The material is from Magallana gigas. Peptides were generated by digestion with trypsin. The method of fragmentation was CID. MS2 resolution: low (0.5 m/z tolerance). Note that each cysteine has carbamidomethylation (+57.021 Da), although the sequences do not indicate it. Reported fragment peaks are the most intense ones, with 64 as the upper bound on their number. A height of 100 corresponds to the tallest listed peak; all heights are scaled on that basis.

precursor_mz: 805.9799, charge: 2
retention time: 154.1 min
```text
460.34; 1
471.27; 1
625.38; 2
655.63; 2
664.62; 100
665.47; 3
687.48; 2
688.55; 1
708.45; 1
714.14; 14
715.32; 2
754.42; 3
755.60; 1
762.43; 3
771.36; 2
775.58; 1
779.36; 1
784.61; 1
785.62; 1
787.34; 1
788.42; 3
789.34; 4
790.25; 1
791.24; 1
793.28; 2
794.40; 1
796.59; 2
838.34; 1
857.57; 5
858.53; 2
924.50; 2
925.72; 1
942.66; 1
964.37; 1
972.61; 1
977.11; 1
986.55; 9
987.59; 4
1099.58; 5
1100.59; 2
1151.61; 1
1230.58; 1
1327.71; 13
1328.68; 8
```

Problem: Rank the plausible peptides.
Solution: IAVPMIEGLNLSLLK 0.99

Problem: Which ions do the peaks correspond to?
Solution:
460.34 → y4
687.48 → y6
857.57 → y8
986.55 → y9
1099.58 → y10
1327.71 → y12
664.62 → y12(2+)
714.14 → y13(2+)
625.38 → b6
754.42 → b7
688.55 → y6+i
755.60 → b7+i
858.53 → y8+i
987.59 → y9+i
1100.59 → y10+i
1328.68 → y12+i

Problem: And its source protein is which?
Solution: Extended synaptotagmin-2 (A0A8W8NU13), residues 271 to 285 (shared; other genes: 2).

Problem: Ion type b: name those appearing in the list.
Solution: b6 and b7.

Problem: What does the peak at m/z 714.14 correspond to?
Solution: The signal at m/z 714.14 corresponds to y13(2+), namely the last 13 residues (VPMIEGLNLSLLK), charge 2+.

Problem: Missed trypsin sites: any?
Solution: It has none.